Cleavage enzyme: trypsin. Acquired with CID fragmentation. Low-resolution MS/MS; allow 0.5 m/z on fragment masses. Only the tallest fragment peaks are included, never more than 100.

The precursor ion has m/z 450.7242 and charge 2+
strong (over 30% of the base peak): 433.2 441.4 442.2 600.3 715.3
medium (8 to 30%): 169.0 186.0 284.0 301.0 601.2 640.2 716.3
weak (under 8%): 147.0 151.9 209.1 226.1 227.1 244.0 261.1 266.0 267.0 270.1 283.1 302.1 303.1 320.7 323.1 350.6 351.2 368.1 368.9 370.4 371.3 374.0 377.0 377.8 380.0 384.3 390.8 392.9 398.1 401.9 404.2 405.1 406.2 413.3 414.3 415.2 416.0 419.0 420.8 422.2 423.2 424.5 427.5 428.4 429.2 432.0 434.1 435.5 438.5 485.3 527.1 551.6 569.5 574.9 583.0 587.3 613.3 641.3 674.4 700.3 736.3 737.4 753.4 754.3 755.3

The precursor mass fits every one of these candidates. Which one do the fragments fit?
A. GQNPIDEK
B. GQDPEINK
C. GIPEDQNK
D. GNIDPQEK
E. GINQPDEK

Option B, GQDPEINK. Number of matched b and y ions: 8 for A, 12 for B, 5 for C, 4 for D and 5 for E.

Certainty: almost certain, 99%
Peak identities: {"147.0": "y1", "261.1": "y2", "600.3": "y5", "715.3": "y6", "422.2": "y7++", "186.0": "b2", "301.0": "b3", "527.1": "b5", "640.2": "b6", "754.3": "b7", "244.0": "y2-NH3", "169.0": "b2-NH3", "284.0": "b3-NH3", "441.4": "prec-H2O++", "601.2": "y5 iso1", "641.3": "b6 iso1", "716.3": "y6 iso1"}